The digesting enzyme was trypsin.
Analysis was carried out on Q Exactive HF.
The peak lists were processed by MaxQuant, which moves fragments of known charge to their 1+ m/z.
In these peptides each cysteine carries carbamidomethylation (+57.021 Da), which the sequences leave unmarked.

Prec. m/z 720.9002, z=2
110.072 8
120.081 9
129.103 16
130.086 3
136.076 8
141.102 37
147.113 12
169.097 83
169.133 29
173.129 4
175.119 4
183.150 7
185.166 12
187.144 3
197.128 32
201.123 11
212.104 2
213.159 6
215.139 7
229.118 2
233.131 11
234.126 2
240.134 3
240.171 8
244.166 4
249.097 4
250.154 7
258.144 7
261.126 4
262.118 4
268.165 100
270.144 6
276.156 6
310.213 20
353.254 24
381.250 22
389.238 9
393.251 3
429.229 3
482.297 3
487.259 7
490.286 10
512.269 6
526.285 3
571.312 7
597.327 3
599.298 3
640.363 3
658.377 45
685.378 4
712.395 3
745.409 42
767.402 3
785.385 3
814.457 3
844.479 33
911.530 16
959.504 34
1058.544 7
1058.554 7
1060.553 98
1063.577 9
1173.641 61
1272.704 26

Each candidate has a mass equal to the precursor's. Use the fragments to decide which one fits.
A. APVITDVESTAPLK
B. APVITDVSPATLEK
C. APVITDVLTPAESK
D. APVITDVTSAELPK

Choice B (APVITDVSPATLEK). The b and y ions that match come to 13 for A, 17 for B, 13 for C and 14 for D.

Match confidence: firm, 99%
What each peak is: 129.103 [y1-H2O] | 130.086 [y1-NH3] | 141.102 [a2] | 147.113 [y1] | 169.097 [b2] | 169.133 [int. PV-CO] | 185.166 [int. VI-CO] | 187.144 [int. IT-CO] | 197.128 [int. PV] | 213.159 [int. VI] | 215.139 [int. IT] | 240.171 [a3] | 250.154 [b3-H2O] | 258.144 [y2-H2O] | 268.165 [b3] | 270.144 [int. PAT] | 276.156 [y2] | 310.213 [int. PVI] | 353.254 [a4] | 381.250 [b4] | 389.238 [y3] | 482.297 [b5] | 490.286 [y4] | 512.269 [int. PATLE] | 526.285 [int. PVITD] | 597.327 [b6] | 640.363 [y6-H2O] | 658.377 [y6] | 685.378 [y13^2] | 745.409 [y7] | 844.479 [y8] | 959.504 [y9] | 1060.553 [y10] | 1173.641 [y11] | 1272.704 [y12]